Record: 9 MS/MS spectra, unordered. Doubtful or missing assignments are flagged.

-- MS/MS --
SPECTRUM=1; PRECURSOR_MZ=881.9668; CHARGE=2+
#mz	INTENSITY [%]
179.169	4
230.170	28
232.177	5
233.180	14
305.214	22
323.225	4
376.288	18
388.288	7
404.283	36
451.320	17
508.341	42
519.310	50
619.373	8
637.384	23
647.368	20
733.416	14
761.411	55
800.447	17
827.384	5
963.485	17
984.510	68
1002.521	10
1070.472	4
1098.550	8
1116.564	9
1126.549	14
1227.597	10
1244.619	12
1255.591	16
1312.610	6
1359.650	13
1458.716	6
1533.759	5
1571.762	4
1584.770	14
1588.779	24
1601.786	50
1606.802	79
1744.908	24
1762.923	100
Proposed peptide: (+304.21)-VDQNW(+15.99)YEGK(+304.21) (strong)
Peak identities:
305.214  tag ion
376.288  a1
404.283  b1
451.320  y1
508.341  y2
519.310  b2
619.373  a3
637.384  y3
647.368  b3
733.416  a4
761.411  b4
800.447  y4
963.485  b5
984.510  y5-H2O
1002.521  y5
1098.550  y6-H2O
1116.564  y6
1126.549  b6
1227.597  y7-NH3
1244.619  y7
1255.591  b7
1312.610  b8
1359.650  y8
1762.923  p

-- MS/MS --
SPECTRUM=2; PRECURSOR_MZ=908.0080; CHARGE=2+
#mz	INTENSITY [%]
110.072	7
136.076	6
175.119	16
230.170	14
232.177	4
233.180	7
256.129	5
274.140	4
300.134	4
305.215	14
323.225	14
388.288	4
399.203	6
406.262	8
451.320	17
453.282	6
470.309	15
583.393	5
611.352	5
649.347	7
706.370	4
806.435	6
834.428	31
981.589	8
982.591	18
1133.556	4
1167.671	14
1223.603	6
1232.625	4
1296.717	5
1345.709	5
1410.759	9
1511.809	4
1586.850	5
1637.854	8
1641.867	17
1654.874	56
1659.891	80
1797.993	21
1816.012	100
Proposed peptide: (+304.21)-TNEGQPW(+15.99)VLPVVR (weak); else (+304.21)-TNEGQP(+15.99)WVLPVVR (very weak)
Same sequence; the site is what is uncertain.
Peak identities (best match):
175.119  y1
305.215  tag ion
406.262  b1
453.282  y4-NH3
470.309  y4
583.393  y5
649.347  b3
706.370  b4
806.435  a5
834.428  b5
981.589  y8
1133.556  b7
1232.625  b8
1345.709  b9

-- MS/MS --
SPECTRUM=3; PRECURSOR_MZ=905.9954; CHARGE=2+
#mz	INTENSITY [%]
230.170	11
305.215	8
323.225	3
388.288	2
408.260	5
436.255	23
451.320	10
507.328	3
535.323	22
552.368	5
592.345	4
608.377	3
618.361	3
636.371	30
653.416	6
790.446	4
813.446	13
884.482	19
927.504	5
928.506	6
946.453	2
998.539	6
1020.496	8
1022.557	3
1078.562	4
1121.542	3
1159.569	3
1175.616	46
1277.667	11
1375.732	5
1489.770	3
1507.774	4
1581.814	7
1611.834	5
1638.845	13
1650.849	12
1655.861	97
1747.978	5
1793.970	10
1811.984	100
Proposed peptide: (+304.21)-MVTPGHAC(+57.02)TTK(+304.21) (very strong)
Peak identities:
305.215  tag ion
408.260  a1
436.255  b1
451.320  y1
507.328  a2
535.323  b2
552.368  y2
608.377  a3
618.361  b3-H2O
636.371  b3
653.416  y3
790.446  b5
813.446  y4
884.482  y5
927.504  b6
998.539  b7
1078.562  y7
1175.616  y8
1375.732  y10

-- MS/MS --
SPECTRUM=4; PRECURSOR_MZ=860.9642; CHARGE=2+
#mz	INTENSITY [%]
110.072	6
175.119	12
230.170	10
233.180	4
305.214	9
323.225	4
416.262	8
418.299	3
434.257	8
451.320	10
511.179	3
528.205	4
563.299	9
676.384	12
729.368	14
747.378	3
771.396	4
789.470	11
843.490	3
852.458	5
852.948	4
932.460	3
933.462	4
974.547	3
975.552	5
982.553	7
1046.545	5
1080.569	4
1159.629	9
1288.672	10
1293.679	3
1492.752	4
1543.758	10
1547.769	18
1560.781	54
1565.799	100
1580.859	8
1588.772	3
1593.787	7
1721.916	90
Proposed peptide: (+304.21)-EELIANW(+15.99)EQIR (moderate)
Peak identities:
175.119  y1
305.214  tag ion
416.262  y3
434.257  b1
563.299  b2
676.384  b3
729.368  y5-H2O
747.378  y5
789.470  b4
852.458  p-NH3++
932.460  y7
974.547  b6

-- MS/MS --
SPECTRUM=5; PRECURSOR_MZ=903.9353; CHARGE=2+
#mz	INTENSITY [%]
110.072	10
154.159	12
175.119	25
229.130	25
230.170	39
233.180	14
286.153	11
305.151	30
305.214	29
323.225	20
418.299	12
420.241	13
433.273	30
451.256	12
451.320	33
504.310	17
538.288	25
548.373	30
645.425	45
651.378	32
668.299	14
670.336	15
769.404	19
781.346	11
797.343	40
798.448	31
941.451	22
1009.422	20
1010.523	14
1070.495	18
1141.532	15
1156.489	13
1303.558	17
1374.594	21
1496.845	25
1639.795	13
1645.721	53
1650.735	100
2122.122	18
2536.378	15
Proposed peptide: no reliable match

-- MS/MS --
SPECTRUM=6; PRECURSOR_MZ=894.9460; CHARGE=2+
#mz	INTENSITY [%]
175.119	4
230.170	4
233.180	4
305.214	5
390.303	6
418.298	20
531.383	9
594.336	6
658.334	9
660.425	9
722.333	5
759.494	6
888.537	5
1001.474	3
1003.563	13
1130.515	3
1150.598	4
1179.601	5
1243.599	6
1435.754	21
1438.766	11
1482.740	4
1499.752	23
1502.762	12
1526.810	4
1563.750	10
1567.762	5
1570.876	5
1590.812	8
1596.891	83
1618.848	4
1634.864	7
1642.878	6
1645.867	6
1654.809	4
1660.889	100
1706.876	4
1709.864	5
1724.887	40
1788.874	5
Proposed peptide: (+304.21)-LIEVEDM(+31.99)MLM(+15.99)GR (very weak); else (+304.21)-LIEVEDMM(+31.99)LM(+15.99)GR (very weak); else (+304.21)-LIEVEDM(+31.99)M(+15.99)LMGR (very weak)
Same sequence; the site is what is uncertain.
Peak identities (best match):
175.119  y1
305.214  tag ion
390.303  a1
418.298  b1
531.383  b2
660.425  b3
722.333  y6-CH4SO
759.494  b4
888.537  b5
1003.563  b6

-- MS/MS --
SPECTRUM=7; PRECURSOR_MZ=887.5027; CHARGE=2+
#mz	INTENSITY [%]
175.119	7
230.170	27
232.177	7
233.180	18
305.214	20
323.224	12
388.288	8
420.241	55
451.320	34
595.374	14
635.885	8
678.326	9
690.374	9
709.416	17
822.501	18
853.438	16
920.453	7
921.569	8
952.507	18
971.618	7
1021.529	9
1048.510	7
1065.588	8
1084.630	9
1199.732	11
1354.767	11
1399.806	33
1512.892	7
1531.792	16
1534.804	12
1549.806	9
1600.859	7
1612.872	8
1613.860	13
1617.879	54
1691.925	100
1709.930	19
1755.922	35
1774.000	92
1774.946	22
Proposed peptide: (+304.21)-N(+0.98)GNVYVLNGSK(+304.21) (very strong)
Peak identities:
305.214  tag ion
420.241  b1
451.320  y1
595.374  y3
690.374  b4
709.416  y4
822.501  y5
853.438  b5
921.569  y6
952.507  b6
1065.588  b7
1084.630  y7
1354.767  y10
1774.000  p

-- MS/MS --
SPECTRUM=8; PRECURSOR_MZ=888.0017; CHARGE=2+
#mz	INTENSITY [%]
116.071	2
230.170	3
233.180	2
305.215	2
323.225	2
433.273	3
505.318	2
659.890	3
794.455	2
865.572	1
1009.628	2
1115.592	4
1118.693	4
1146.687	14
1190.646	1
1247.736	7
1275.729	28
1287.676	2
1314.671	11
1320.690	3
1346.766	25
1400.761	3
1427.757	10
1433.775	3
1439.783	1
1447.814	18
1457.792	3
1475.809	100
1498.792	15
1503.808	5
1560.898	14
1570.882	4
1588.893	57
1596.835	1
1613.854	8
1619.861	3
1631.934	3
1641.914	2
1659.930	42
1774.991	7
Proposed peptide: (+304.21)-QK(+304.21)GSHEAELAP (very strong)
Peak identities:
116.071  y1
305.215  tag ion
433.273  b1
865.572  b2
1009.628  b4
1118.693  a5
1146.687  b5
1247.736  a6
1275.729  b6
1346.766  b7
1447.814  a8
1457.792  b8-H2O
1475.809  b8
1560.898  a9
1570.882  b9-H2O
1588.893  b9
1631.934  a10
1641.914  b10-H2O
1659.930  b10
1774.991  p

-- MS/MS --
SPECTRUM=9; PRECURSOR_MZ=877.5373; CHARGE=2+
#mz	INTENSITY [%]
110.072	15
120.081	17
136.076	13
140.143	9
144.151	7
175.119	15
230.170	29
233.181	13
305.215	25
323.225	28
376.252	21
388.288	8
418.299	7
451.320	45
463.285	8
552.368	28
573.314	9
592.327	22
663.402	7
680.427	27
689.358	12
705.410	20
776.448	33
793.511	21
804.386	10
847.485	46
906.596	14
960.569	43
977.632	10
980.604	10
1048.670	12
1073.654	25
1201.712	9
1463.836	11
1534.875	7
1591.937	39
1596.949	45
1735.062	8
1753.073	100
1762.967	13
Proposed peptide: (+304.21)-ASELAALIQTK(+304.21) via the M+1 peak (very strong)
Peak identities:
305.215  tag ion
376.252  b1
451.320  y1
463.285  b2
552.368  y2
592.327  b3
663.402  y3-NH3
680.427  y3
705.410  b4
776.448  b5
793.511  y4
847.485  b6
906.596  y5
960.569  b7
977.632  y6
1048.670  y7
1073.654  b8
1201.712  b9
1753.073  p

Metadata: Derived from Python bivittatus. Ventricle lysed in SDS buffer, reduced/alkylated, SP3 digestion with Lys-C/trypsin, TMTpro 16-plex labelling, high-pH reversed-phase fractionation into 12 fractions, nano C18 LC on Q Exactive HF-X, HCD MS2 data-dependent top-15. Proteins were digested with trypsin. The experiment used Q Exactive HF-X as its mass spectrometer. The peak lists were processed by MaxQuant, which moves fragments of known charge to their 1+ m/z.